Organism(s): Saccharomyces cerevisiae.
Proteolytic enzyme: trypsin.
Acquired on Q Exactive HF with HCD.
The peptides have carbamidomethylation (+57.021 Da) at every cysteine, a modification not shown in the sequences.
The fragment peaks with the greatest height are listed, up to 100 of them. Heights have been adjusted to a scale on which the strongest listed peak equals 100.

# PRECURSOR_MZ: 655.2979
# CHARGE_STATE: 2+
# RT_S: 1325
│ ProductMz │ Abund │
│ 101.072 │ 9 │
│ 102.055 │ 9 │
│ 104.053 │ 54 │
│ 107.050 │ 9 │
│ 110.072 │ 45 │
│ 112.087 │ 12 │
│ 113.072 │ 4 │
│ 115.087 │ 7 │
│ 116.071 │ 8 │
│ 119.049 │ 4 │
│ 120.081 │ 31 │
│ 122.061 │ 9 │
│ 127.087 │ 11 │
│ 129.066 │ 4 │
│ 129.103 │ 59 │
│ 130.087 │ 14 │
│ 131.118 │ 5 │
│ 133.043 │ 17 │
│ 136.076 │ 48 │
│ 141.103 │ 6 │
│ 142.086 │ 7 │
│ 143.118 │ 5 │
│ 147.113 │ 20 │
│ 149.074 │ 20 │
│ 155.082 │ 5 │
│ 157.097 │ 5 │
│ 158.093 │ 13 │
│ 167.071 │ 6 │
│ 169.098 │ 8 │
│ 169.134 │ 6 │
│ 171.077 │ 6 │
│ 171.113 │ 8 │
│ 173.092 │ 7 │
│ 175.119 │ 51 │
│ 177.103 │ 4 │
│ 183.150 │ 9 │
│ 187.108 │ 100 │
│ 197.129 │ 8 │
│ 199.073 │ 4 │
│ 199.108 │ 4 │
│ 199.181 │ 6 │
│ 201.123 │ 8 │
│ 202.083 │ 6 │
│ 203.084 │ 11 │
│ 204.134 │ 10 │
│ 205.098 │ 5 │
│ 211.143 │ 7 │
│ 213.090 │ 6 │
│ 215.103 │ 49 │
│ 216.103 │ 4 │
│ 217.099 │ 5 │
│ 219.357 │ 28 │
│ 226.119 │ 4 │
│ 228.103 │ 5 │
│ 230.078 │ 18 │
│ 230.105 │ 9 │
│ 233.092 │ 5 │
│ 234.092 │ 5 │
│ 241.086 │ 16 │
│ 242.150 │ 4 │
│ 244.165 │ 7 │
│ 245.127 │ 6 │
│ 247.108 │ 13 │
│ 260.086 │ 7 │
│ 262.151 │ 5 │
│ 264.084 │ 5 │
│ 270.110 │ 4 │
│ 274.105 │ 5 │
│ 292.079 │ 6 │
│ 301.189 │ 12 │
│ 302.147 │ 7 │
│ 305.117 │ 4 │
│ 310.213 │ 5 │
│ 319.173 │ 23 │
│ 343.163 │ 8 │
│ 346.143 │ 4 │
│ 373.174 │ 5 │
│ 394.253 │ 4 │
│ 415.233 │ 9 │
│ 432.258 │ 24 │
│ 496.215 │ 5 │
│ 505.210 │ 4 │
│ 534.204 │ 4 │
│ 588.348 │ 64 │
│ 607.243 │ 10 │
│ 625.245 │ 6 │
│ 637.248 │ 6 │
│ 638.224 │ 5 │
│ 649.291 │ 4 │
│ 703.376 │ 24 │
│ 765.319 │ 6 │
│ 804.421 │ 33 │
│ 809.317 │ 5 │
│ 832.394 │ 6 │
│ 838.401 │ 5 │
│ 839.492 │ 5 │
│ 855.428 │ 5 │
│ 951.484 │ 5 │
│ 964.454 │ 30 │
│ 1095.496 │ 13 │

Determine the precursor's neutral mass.
Taking the proton mass 1.00728 off the m/z and then multiplying by 2 gives 1308.581 Da.

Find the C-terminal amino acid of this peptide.
R = arginine.

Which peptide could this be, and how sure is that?
DVMCTDGVIGSR, almost certain

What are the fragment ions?
y1 175.119; y2 262.151; y3 319.173; y4 432.258; y6 588.348; y7 703.376; y8 804.421; y9 964.454; y10 1095.496; b2 215.103; b3 346.143; y1-NH3 158.093; y2-NH3 245.127; y3-NH3 302.147; y4-NH3 415.233; a2 187.108; internal TDG 274.105; internal TDGV 373.174; imm(M) 104.053; imm(R-NH3) 112.087; imm(C(cam)) 133.043

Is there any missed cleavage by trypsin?
No.

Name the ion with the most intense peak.
At m/z 187.108 the ion is a2, which denotes the first 2 residues (DV), charge 1+, minus CO.